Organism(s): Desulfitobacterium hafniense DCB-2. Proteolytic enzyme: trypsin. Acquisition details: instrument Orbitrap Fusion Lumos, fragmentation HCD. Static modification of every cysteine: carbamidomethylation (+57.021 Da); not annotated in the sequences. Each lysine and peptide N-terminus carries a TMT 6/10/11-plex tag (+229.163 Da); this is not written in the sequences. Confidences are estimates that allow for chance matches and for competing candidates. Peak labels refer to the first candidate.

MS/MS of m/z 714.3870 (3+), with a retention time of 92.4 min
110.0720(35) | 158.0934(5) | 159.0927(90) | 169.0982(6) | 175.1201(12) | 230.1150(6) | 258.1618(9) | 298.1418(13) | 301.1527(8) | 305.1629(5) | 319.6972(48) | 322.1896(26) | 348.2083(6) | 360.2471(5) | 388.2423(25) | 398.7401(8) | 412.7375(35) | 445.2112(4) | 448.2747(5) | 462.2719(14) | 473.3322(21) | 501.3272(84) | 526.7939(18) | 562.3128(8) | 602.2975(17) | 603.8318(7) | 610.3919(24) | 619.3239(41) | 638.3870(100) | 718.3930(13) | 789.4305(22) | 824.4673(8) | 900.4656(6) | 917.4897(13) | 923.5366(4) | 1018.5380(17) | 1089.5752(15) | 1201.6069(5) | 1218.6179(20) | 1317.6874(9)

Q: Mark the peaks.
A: [(175.1201, "y1"), (322.1896, "y2"), (619.3239, "y5"), (718.3930, "y6"), (789.4305, "y7"), (917.4897, "y8"), (1018.5380, "y9"), (1089.5752, "y10"), (1218.6179, "y11"), (1317.6874, "y12"), (388.2423, "b2"), (501.3272, "b3"), (638.3870, "b4"), (319.6972, "b4^2"), (824.4673, "b5"), (412.7375, "b5^2"), (923.5366, "b6"), (462.2719, "b6^2"), (526.7939, "b7^2"), (562.3128, "b8^2"), (158.0934, "y1-NH3"), (305.1629, "y2-NH3"), (602.2975, "y5-NH3"), (900.4656, "y8-NH3"), (603.8318, "b9-H2O^2"), (360.2471, "a2"), (473.3322, "a3"), (610.3919, "a4"), (169.0982, "internal PA"), (230.1150, "internal TQ"), (298.1418, "internal PAE"), (301.1527, "internal ATQ"), (445.2112, "internal PAEF"), (110.0720, "imm H"), (159.0927, "imm W")]

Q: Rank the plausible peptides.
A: GTIHWVEATQAVPAEFR - confident, 99%

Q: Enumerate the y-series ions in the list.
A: y1, y2, y5, y6, y7, y8, y9, y10, y11 and y12.

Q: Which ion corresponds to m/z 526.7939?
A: Ion: b7^2. m/z: 526.7939. Corresponds to the first 7 residues (GTIHWVE), charge 2+.

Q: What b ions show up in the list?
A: b2, b3, b4, b5, b6, b7 and b8.

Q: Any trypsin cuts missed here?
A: It has none.